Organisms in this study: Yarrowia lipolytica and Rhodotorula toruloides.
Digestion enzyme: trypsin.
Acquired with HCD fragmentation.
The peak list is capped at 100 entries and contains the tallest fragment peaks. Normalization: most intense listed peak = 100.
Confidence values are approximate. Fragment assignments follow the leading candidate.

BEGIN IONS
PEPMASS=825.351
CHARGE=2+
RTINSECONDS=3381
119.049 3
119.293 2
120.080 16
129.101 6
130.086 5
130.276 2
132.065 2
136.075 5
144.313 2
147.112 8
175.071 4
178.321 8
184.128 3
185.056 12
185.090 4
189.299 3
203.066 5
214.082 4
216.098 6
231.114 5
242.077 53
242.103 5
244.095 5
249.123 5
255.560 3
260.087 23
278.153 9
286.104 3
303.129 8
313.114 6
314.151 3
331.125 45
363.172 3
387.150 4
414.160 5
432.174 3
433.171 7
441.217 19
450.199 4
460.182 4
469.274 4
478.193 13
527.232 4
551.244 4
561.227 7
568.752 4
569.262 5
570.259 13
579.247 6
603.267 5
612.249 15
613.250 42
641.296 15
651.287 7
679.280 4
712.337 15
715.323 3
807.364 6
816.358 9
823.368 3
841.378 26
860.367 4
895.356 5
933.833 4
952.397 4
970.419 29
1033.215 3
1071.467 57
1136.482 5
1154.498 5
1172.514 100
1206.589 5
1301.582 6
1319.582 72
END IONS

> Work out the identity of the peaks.
y(1) 147.112 | y(2) 278.153 | y(3) 441.217 | y(4) 570.259 | y(5) 641.296 | y(6) 712.337 | y(7) 841.378 | y(8) 970.419 | y(9) 1071.467 | y(10) 1172.514 | y(11) 1319.582 | b(2) 203.066 | b(3) 260.087 | b(4) 331.125 | b(5) 478.193 | y(1)-H2O 129.101 | y(1)-NH3 130.086 | y(7)-H2O 823.368 | y(9)-H2O²⁺ 527.232 | y(10)-H2O 1154.498 | y(11)-H2O 1301.582 | y(11)-H2O²⁺ 651.287 | y(13)-H2O²⁺ 715.323 | b(2)-H2O 185.056 | b(3)-H2O 242.077 | b(4)-H2O 313.114 | b(5)-H2O 460.182 | b(6)-H2O 561.227 | a(2) 175.071 | a(4) 303.129 | a(5) 450.199 | int. SGA 216.098 | int. FT-H2O 231.114 | int. FT 249.123 | immonium F 120.080 | immonium Y 136.075

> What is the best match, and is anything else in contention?
N[Deamidated]SGAFTTEEAAEYMK (confidence 0.99)

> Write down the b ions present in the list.
b2, b3, b4 and b5.

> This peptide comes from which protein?
ATP-citrate synthase (ACL1, A0A2Z6EYU0, Rhodotorula toruloides), residues 1089 to 1103 (other genes whose proteins hold it: 1).

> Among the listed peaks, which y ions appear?
y1, y2, y3, y4, y5, y6, y7, y8, y9, y10 and y11.